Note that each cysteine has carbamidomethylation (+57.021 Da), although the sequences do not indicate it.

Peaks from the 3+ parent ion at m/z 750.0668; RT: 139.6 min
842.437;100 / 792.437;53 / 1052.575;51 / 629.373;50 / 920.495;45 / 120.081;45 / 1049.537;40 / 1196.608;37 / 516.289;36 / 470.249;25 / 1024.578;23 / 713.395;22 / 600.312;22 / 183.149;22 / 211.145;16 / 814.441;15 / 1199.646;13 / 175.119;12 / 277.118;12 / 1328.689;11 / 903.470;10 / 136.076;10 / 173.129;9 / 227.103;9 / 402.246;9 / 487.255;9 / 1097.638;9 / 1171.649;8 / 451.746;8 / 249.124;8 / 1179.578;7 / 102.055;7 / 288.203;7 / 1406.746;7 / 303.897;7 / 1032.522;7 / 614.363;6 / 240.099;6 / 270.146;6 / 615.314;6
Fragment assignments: y1 +R 175.119, y2 +L 288.203, y3 +N 402.246, y4 +N 516.289, y5 +I 629.373, y6 +Y 792.437, y7 +Q 920.495, y8 +E 1049.537, y9 +F 1196.608, y11 +PL 1406.746, b5 600.312, b6 +L 713.395, b7 +E 842.437, b8²⁺ +P 470.249, b9 +L 1052.575, b10 +F 1199.646, b11 +E 1328.689, y7-NH3 903.470, y9-NH3 1179.578, a2 173.129, a7 814.441, a9 1024.578, a10 1171.649, int PL-CO 183.149, int PL 211.145, int EP 227.103, int FE-CO 249.124, int FE 277.118, int EPLF 487.255, int PLFEQ 615.314, imm. E 102.055, imm. F 120.081, imm. Y 136.076
Candidates: {"TVRQN(+0.98)LEPLFEQYINNLR": 0.65, "TVRQ(+0.98)NLEPLFEQYINNLR": 0.35}
The fragments leave the site open.
Observed mass: 2247.179 Da

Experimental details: The sample originates from Homo sapiens. The sample: material: stimulated saliva; extract: LysC and trypsin digest; method: nano-LC C18 reversed phase, Q Exactive HF, top12 DDA HCD. Enzymatic digestion was performed using trypsin. Note that fragmentation was by HCD.